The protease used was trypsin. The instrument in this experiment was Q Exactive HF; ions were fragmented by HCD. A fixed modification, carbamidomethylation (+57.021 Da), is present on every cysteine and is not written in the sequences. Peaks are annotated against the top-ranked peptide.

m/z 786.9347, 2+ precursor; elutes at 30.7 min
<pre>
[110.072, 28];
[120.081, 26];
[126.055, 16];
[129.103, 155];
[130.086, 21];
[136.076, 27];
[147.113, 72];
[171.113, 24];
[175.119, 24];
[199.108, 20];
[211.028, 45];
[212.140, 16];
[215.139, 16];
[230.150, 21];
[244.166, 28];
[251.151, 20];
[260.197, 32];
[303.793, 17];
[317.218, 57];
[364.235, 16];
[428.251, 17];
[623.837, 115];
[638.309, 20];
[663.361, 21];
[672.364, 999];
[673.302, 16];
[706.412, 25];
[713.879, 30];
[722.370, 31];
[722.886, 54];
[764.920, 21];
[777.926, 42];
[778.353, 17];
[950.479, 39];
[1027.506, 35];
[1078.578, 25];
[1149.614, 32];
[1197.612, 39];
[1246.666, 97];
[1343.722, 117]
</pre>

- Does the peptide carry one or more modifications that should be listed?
  None to report.

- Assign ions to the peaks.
  120.081: F immonium | 129.103: y_1-H2O+ | 130.086: y_1-NH3+ | 147.113: y_1+ | 171.113: internal-GL | 199.108: internal-TP | 212.140: b_2-H2O+ | 230.150: b_2+ | 260.197: y_2+ | 317.218: y_3+ | 428.251: y_4-H2O+ | 623.837: y_11++ | 663.361: y_12-H2O++ | 672.364: y_12++ | 706.412: y_6+ | 713.879: b_13++ | 722.886: y_13++ | 777.926: parent-H2O++ | 950.479: y_8+ | 1078.578: y_9+ | 1149.614: y_10+ | 1246.666: y_11+ | 1343.722: y_12+

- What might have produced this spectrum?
  1) KTPPAKEDFLEGLK: 99%

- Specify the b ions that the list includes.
  b2 and b13.

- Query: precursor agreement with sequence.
  Error in ppm: -0.7 (calculated m/z 786.9352).

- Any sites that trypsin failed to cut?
  The peptide has 2, after K1 and K6.